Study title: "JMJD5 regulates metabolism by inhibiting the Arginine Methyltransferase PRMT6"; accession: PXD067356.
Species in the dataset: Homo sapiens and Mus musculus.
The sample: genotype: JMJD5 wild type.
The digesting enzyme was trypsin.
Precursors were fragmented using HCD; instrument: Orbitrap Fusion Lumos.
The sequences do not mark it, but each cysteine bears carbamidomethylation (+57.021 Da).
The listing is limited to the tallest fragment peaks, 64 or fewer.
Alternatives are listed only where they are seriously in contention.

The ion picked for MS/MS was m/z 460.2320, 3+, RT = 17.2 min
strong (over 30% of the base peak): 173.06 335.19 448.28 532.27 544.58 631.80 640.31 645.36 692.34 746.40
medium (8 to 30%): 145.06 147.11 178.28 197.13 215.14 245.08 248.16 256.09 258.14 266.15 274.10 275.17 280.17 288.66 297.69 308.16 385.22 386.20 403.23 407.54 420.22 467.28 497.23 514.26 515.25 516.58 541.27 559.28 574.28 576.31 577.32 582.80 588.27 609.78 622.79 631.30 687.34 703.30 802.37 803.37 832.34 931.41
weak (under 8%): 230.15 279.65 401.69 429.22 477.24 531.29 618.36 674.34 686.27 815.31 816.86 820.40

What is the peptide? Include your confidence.
VDRSTQDELSTK
Match confidence: very high

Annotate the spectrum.
147.11 y1, 248.16 y2, 335.19 y3, 448.28 y4, 577.32 y5, 692.34 y6, 820.40 y7, 582.80 y10++, 640.31 y11++, 559.28 b5, 687.34 b6, 802.37 b7, 401.69 b7++, 931.41 b8, 230.15 y2-H2O, 674.34 y6-H2O, 803.37 y7-NH3, 574.28 y10-NH3++, 631.30 y11-H2O++, 631.80 y11-NH3++, 541.27 b5-H2O, 531.29 a5, 245.08 internal DE